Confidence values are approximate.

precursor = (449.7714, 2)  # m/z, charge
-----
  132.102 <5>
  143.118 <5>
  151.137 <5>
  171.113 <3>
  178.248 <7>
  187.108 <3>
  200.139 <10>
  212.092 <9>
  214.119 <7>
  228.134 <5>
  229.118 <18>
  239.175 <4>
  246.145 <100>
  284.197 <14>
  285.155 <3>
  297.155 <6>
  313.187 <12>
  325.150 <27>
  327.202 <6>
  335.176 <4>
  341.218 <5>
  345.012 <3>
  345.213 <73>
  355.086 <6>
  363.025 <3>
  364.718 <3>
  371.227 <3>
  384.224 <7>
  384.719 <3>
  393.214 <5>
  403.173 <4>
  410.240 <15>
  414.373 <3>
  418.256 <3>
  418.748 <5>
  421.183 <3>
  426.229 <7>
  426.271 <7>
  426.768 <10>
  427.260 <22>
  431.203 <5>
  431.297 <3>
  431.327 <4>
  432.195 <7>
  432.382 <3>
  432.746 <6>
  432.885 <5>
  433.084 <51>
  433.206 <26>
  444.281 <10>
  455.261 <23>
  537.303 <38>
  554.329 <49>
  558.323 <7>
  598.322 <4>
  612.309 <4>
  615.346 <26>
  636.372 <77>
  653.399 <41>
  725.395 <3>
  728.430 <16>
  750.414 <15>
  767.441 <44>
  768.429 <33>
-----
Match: GLLGNVVNI, probability 99%
Molecular formula: C40H71N11O12
Explained intensity: 66%
Organism: Homo sapiens
Observed mass: 897.528 Da
Order taken from the database: G1-L2
Fragment assignments: 132.10 is y1+, 246.15 is y2+, 345.21 is y3+, 444.28 is y4+, 558.32 is y5+, 615.35 is y6+, 728.43 is y7+, 171.11 is b2+, 284.20 is b3+, 341.22 is b4+, 455.26 is b5+, 554.33 is b6+, 653.40 is b7+, 767.44 is b8+, 228.13 is y2-H2O+, 229.12 is y2-NH3+, 327.20 is y3-H2O+, 426.27 is y4-H2O+, 598.32 is y6-NH3+, 537.30 is b6-NH3+, 636.37 is b7-NH3+, 750.41 is b8-NH3+, 143.12 is a2+, 214.12 is NV internal, 285.16 is LGN internal, 313.19 is NVV internal, 384.22 is LGNV internal

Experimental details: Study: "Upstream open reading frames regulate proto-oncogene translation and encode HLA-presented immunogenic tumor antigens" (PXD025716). The sample derives from Homo sapiens. No protease step here; the peptides were measured undigested. Fragmentation | CID.